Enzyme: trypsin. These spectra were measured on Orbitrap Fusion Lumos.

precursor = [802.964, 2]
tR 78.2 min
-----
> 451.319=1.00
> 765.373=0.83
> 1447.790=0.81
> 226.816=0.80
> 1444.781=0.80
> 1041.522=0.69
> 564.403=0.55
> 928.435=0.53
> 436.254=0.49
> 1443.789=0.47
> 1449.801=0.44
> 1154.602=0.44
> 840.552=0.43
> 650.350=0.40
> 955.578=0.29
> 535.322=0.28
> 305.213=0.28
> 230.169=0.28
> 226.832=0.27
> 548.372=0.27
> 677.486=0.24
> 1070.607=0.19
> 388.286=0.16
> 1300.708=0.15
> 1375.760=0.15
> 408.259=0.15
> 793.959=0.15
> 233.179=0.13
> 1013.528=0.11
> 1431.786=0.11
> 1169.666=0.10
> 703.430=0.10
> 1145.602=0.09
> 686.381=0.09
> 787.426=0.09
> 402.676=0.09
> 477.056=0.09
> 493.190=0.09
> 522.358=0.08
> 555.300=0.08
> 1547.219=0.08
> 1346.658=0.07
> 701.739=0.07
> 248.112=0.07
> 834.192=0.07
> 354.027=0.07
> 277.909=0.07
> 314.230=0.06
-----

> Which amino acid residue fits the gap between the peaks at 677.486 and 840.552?
They sit 163.066 apart, and that matches tyrosine (Y) (residue mass 163.063).

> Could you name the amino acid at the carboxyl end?
Lysine, symbol K.

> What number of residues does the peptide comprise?
It has 8 residues.

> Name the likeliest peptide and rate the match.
{"(+304.21)-MVDDYLLK(+304.21)": "very high"}

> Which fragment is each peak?
intact tag 305.213 | a1 408.259 | b1 436.254 | y1 451.319 | int(VDDY) 493.190 | b2 535.322 | y2 564.403 | b3 650.350 | y3 677.486 | b4 765.373 | prec-H2O++ 793.959 | y4 840.552 | b5 928.435 | y5 955.578 | a6 1013.528 | b6 1041.522 | y6 1070.607 | b7 1154.602 | y7 1169.666